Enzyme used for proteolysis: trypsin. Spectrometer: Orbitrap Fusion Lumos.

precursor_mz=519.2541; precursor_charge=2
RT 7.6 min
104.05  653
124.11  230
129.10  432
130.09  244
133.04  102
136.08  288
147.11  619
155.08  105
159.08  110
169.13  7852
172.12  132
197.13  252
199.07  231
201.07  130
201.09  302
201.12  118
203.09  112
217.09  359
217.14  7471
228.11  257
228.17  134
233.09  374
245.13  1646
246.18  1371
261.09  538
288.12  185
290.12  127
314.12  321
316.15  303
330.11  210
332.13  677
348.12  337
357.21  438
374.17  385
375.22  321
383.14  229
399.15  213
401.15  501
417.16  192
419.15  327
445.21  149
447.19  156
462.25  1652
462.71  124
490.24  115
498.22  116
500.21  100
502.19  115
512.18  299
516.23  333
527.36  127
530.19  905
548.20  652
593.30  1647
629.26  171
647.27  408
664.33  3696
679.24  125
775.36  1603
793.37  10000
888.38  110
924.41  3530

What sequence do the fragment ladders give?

At charge 2+, a precursor m/z of 519.2541 gives a neutral mass of 1036.494 Da.

y ions: C-terminus first, starting mass water plus a proton (19.018):
y1 147.11: +128.09 = K
y2 246.18: +99.07 = V
y3 375.22: +129.04 = E
y4 462.25: +87.03 = S
y5 593.30: +131.05 = M
y6 664.33: +71.03 = A
y7 793.37: +129.04 = E
y8 924.41: +131.04 = M
Step from the last y ion to MH+: 113.09 = L/I

b-ion ladder, read starting at the N-terminus, from a single proton (1.007):
b2 245.13: +244.12 = a gap, perhaps F + P, or L/I + M
b3 374.17: +129.04 = E
b4 445.21: +71.04 = A

Matched to LMEAMSEVK, 1036.493 Da calc. Caveat: nothing in these steps tells L from I.

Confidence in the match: almost certain, 99%
Ion assignments: [(793.37, "y7"), (217.14, "a2"), (664.33, "y6"), (924.41, "y8"), (462.25, "y4"), (593.30, "y5"), (245.13, "b2"), (775.36, "y7-H2O"), (246.18, "y2"), (332.13, "internal MEA"), (104.05, "imm. M"), (147.11, "y1"), (261.09, "internal ME"), (357.21, "y3-H2O"), (129.10, "y1-H2O"), (374.17, "b3"), (233.09, "internal ME-CO"), (348.12, "internal MSE"), (314.12, "internal MEA-H2O"), (375.22, "y3"), (316.15, "internal SEV"), (201.09, "internal EA"), (130.09, "y1-NH3"), (330.11, "internal MSE-H2O"), (447.19, "internal MSEV"), (445.21, "b4"), (228.17, "y2-H2O"), (290.12, "internal AMS"), (462.71, "y8++"), (203.09, "internal AM")]